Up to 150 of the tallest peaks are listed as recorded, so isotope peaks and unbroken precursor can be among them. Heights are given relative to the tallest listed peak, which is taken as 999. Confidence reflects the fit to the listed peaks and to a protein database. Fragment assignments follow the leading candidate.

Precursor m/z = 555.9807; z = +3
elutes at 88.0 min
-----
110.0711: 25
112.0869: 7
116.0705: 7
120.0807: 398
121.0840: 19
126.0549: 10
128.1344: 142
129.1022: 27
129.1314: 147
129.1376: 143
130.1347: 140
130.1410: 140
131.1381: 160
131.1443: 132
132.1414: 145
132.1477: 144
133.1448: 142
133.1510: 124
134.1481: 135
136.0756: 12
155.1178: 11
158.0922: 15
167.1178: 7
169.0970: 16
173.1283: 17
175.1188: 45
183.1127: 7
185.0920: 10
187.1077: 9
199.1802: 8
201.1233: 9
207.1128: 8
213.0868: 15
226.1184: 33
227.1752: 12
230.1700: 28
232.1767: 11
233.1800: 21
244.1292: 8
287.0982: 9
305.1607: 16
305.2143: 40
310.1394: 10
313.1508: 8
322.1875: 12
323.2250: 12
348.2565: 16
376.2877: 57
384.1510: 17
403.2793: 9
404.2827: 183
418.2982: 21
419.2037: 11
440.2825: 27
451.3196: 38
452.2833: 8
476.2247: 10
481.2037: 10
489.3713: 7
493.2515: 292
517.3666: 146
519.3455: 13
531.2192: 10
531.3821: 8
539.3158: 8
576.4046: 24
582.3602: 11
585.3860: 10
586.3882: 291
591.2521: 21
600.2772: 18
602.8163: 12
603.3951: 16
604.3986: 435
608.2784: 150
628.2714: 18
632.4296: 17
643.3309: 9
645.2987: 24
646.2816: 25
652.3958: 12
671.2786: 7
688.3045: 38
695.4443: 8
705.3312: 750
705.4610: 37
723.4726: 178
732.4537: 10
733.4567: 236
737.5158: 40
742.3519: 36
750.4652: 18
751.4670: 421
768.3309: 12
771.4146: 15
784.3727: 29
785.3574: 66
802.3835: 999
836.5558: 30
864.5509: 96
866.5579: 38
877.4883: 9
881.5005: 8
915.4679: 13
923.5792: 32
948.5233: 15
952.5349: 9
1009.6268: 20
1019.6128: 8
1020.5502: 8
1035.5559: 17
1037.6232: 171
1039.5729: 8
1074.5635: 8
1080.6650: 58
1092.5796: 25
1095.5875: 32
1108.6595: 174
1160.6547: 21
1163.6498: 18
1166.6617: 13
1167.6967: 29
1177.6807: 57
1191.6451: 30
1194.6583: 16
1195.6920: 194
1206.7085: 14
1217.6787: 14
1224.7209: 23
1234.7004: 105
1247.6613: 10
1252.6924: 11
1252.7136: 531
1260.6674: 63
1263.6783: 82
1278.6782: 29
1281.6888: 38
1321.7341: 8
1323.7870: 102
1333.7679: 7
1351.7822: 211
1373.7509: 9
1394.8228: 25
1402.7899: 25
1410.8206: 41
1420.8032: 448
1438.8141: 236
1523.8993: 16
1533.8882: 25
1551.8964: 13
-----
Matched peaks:
y1 175.1188
y2 322.1875
y4 493.2515
y5 608.2784
y6 705.3312
y7 802.3835
y8 915.4679
b1 404.2827
b2 517.3666
b3 604.3986
b4 751.4670
b5 864.5509
y1-17 158.0922
y2-17 305.1607
y3-17 419.2037
y4-17 476.2247
y5-17 591.2521
y6-17 688.3045
y7-18 784.3727
y7-17 785.3574
b3-18 586.3882
b4-18 733.4567
a1 376.2877
a2 489.3713
a3 576.4046
a4 723.4726
a5 836.5558
internal-LS-28 173.1283
internal-LS-18 183.1127
internal-PD-28 185.0920
internal-LS 201.1233
internal-PD 213.0868
internal-DGN 287.0982
internal-PPD 310.1394
internal-PDGN 384.1510
internal-PPDGN 481.2037
internal-PDGNF 531.2192
internal-PPDGNF 628.2714
R-17 immonium 112.0869
F immonium 120.0807
whole tag 305.2143
tag reporter 128.1344
tag reporter 129.1314
tag reporter 129.1376
tag reporter 130.1347
tag reporter 130.1410
tag reporter 131.1381
tag reporter 131.1443
tag reporter 132.1414
tag reporter 132.1477
tag reporter 133.1448
tag reporter 133.1510
tag reporter 134.1481
F immonium+i 121.0840
Peptide: [+304.2071]-VLSFIPPDGNFR [near certain]
Formula: C72[13C]7H121N17[15N]2O20 | Monoisotopic mass: 1664.9211 Da | Error: -0.5 ppm | Intensity explained: 64% | Cleavages seen: 10 of 11 | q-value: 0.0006 | Protein: AP-3 complex subunit mu-1 (Ap3m1, P53676) | Measured neutral mass: 1664.920 Da | Residues the ladder does not order: G9-N10

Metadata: Sampled organism(s): Rattus norvegicus. The sample: material: hippocampus; time: aged (70 weeks old at start); tmt mix: ethanol gavage and water gavage rats; fraction: 5. The digestion used trypsin. The experiment used Q Exactive HF as its mass spectrometer.